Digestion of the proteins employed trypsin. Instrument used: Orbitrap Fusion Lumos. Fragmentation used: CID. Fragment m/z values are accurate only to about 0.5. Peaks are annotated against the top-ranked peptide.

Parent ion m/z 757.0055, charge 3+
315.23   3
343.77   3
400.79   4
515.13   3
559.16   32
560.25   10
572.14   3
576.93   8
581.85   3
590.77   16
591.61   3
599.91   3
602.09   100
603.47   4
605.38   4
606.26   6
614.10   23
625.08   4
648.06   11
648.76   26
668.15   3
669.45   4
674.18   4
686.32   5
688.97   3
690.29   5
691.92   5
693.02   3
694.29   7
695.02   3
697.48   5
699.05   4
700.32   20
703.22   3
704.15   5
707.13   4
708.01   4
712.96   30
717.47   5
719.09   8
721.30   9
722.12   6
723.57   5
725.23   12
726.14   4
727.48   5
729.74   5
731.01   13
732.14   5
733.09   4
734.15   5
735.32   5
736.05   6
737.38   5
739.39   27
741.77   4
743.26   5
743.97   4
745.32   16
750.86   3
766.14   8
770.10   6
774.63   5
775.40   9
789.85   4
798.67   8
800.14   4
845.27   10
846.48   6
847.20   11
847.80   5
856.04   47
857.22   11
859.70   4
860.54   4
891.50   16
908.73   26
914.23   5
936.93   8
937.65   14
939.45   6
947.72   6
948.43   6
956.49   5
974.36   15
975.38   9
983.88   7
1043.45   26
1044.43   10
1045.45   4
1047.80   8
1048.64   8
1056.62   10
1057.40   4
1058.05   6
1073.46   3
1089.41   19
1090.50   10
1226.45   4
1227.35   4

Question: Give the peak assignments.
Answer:
ion	m/z
y5	559.16
y6 +D	674.18
y7 +G	731.01
y8 +N	845.27
y9 +E	974.36
y10 +D	1089.41
y11 +H	1226.45
b5	515.13
b6 +G	572.14
b8 +GG	686.32
b9 +G	743.26
b10 +G	800.14
b12 +GG	914.23
b13 +E	1043.45
b14++ +H	590.77
b15++ +D	648.76
b16++ +E	712.96
b19++ +NGD	856.04
b20++ +A	891.50
b23++ +LAE	1047.80
b9-H2O	725.23
b19-NH3++ or b19-H2O++	847.20
y5 M+1	560.25
b9-H2O M+1	726.14
y7 M+1	732.14
y9 M+1	975.38
b13 M+1	1044.43
y10 M+1	1090.50
y11 M+1	1227.35

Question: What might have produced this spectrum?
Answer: (tmt)-GGGGGGGGGGGGEHDENGDALAER - 0.99

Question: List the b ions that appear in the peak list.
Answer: b5, b6, b8, b9, b10, b12, b13, b14, b15, b16, b19, b20 and b23.

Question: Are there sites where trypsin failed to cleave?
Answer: The peptide contains none.

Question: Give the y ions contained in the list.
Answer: y5, y6, y7, y8, y9, y10 and y11.